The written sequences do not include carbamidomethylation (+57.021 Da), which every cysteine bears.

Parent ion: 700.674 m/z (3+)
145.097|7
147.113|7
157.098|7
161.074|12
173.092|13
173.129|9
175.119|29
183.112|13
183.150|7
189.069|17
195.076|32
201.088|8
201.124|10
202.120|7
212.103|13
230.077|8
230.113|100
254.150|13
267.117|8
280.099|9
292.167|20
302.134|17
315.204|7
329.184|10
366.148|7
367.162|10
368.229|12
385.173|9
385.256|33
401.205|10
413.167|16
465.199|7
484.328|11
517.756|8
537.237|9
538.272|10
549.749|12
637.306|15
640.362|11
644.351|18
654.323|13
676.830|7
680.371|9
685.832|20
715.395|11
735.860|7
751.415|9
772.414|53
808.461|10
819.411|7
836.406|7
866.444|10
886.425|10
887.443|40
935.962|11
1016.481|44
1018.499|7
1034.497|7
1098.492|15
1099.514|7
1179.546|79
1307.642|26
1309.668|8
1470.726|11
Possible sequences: {"TQVTAEYKYEDGACVPLR": "almost certain"}
Mods: only the fixed ones; Cleavages seen: 13 of 17; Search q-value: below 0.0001; Protein match: S-adenosylmethionine synthase (DPMN_024154, A0A9D4RC16); Precursor neutral mass: 2099.000 Da
Ion assignments: {"230.113": "b2", "1179.546": "y10", "772.414": "y7", "1016.481": "y9", "887.443": "y8", "385.256": "y3", "175.119": "y1", "1307.642": "y11", "292.167": "YK internal", "644.351": "y5", "302.134": "TAE internal", "212.103": "b2-H2O", "654.323": "y11(2+)", "183.112": "VT-H2O internal", "173.092": "TA internal", "368.229": "y3-NH3", "715.395": "y6", "935.962": "y16(2+)", "1470.726": "y12", "484.328": "y4", "201.124": "VT internal", "401.205": "VTAE internal", "329.184": "b3", "886.425": "y15(2+)", "173.129": "VT-CO internal", "201.088": "AE internal", "465.199": "TAEY internal", "735.860": "y12(2+)", "145.097": "TA-CO internal", "202.120": "a2"}

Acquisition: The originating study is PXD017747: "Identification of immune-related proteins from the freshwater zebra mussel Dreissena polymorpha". Taxon: Dreissena polymorpha. Digestion was done with trypsin. MS/MS acquired on Q Exactive HF.